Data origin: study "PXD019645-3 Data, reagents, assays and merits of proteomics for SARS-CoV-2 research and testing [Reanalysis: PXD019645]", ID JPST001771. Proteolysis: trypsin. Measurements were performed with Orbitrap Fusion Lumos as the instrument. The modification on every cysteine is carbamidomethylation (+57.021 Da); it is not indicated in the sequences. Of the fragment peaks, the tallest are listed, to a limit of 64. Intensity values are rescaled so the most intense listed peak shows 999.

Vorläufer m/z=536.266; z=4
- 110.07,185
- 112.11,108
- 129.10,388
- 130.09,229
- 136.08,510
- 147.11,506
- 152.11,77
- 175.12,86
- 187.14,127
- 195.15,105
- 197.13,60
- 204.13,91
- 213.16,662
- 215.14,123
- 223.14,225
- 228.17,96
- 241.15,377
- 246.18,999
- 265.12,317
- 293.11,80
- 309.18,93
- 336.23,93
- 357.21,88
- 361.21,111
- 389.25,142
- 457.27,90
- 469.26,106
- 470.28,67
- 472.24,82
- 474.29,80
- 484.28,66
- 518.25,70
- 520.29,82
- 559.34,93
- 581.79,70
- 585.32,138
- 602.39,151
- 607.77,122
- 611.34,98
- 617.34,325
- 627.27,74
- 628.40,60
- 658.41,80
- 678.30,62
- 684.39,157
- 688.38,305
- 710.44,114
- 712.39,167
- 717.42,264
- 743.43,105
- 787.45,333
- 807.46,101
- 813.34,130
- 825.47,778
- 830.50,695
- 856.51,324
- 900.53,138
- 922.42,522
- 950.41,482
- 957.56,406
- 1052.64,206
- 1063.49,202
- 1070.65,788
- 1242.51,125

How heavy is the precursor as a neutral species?
The m/z less the proton mass (1.00728), all multiplied by 4, is 2141.035 Da.

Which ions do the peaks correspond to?
175.12: y1
389.25: y3
520.29: y4
617.34: y5
309.18: y5 2+
688.38: y6
787.45: y7
900.53: y8
293.11: b2
1242.51: b9
678.30: b10 2+
265.12: a2
110.07: H immonium
136.08: Y immonium

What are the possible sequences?
- YEPERDEWHLVAPMLTR (prob. 99%)

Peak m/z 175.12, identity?
Peak at m/z 175.12, assigned y1: the last residue (R), charge 1+.